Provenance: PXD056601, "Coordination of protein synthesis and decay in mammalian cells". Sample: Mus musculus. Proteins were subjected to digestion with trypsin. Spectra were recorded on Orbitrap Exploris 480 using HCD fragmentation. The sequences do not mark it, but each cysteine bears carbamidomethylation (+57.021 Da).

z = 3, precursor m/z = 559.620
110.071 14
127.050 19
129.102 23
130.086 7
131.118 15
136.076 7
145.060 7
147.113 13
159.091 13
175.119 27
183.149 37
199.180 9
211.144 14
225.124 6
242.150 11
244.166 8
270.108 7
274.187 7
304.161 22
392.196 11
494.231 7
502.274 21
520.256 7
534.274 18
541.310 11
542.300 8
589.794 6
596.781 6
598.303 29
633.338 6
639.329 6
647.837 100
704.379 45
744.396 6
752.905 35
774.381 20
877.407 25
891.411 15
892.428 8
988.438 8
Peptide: GDPIVQHRPMLEER - 0.99
PTMs: none
Monoisotopic mass: 1675.8464 Da
Intensity explained: 62%
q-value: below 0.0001
Protein's organism: Mus musculus
Measured neutral mass: 1675.838 Da
Order not shown by the fragments: G1-D2, H7-R8, P9-E12
Fragment annotation: 110.071 imm H; 145.060 a2; 175.119 y1; 183.149 internal PI-CO; 211.144 internal PI; 270.108 b3; 304.161 y2; 502.274 y12+++; 534.274 y8++; 589.794 y9-NH3++; 598.303 y9++; 639.329 y10-NH3++; 647.837 y10++; 704.379 y11++; 744.396 y12-NH3++; 752.905 y12++; 774.381 y6